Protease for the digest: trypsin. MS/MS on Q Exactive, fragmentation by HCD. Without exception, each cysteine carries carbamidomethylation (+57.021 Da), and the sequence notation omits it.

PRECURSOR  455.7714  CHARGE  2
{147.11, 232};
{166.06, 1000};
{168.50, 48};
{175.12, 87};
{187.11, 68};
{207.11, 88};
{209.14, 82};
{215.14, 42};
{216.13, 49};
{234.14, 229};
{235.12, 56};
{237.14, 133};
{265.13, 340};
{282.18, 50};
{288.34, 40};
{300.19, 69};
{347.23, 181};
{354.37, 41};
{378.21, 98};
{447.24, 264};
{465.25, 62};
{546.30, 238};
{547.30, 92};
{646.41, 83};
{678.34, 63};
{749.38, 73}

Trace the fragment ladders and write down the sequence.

Charge 2+ and m/z 455.7714 put the neutral mass of the precursor at 909.528 Da.

Reading from the C-terminal end, the y series starts at water plus a proton (19.018):
y1 147.11: +128.09 = K
y2 234.14: +87.03 = S
y3 347.23: +113.09 = L/I
y(n) 646.41: +299.18 = a gap that fits L/I + W (order open)
What remains between the final y ion and the whole peptide (MH+)? 264.13 = a gap that fits T + Y (order open)

b-ion ladder, read starting at the N-terminus, from a single proton (1.007):
b1 166.06: +165.05 = H with the terminal +27.99
b2 265.13: +99.07 = V
b3 378.21: +113.08 = L/I
b4 465.25: +87.04 = S

Across the two ladders, b 465.25 to the complement of y 347.23: 99.06 = V

The match is [+27.9949]-HVLSVLSK (calculated mass 909.528 Da). Caveat: nothing in these steps tells L from I.

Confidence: probable, 90%
Explained peaks: 147.11 = y1, 166.06 = b1, 187.11 = internal-SV, 215.14 = y4-NH3²⁺, 216.13 = y2-H2O, 234.14 = y2, 237.14 = a2, 265.13 = b2, 282.18 = internal-VLS-H2O, 300.19 = internal-VLS, 347.23 = y3, 378.21 = b3, 447.24 = b4-H2O, 465.25 = b4, 546.30 = b5-H2O, 646.41 = y6